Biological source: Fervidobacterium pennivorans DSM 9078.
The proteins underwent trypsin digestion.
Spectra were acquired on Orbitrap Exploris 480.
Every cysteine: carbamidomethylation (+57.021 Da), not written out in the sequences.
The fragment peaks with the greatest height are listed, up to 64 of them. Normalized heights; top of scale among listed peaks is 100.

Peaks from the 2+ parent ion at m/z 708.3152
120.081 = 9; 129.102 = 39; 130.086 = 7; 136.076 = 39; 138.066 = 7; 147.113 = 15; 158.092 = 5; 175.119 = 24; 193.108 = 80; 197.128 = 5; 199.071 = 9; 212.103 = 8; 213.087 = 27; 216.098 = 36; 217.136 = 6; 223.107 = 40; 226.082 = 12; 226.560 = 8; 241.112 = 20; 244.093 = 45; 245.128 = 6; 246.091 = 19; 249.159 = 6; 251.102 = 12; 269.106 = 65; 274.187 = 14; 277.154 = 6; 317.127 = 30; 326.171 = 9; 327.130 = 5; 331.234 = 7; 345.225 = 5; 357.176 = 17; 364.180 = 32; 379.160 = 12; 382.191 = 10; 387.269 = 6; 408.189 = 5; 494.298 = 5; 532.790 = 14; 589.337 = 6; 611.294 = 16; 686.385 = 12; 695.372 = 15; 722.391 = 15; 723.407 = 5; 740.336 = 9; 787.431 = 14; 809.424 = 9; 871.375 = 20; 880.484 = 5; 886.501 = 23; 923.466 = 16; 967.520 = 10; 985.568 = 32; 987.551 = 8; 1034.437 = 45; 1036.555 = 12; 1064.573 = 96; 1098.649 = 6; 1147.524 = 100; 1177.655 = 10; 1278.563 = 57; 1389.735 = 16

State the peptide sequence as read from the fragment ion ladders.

The neutral mass is 1414.616 Da for the 2+ precursor at m/z 708.3152.

For the y series, read from the C-terminus and start from water plus a proton (19.018):
y1 175.119: +156.101 = R
y 611.294: +436.175 = a gap, left open
y 740.336: +129.042 = E
y 871.375: +131.039 = M
y 1034.437: +163.062 = Y
y 1147.524: +113.087 = L/I
y 1278.563: +131.039 = M
Remainder from the last y ion to MH+: 137.06 = H

b series read N-terminus first; origin at a proton (1.007):
b2 269.106: +268.099 = maybe H + M; order not shown
b3 382.191: +113.085 = L/I

The steps fix HMLYME<436.175>R, where a mass stands for residues that they leave open. Each L may be isoleucine.

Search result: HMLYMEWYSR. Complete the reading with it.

436.175: WYS, 436.175 by calculation
Its calculated mass is 1414.616 Da, and the precursor gives 1414.616.

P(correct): 99%
Assigned peaks: {"y(1)": 175.119, "y(4)": 611.294, "y(5)": 740.336, "y(6)": 871.375, "y(7)": 1034.437, "y(8)": 1147.524, "y(9)": 1278.563, "b(2)": 269.106, "b(3)": 382.191, "y(1)-NH3": 158.092, "y(3)-NH3": 408.189, "b(3)-H2O": 364.180, "a(2)": 241.112, "immonium Y": 136.076}
Probably co-isolated: SYQLNSPMYALK/2 at m/z 707.85, with y(1) 147.113, b(2) 251.102, y(3) 331.234, b(3) 379.160, y(4) 494.298, y(6) 722.391, y(7) 809.424, y(8) 923.466, y(9) 1036.555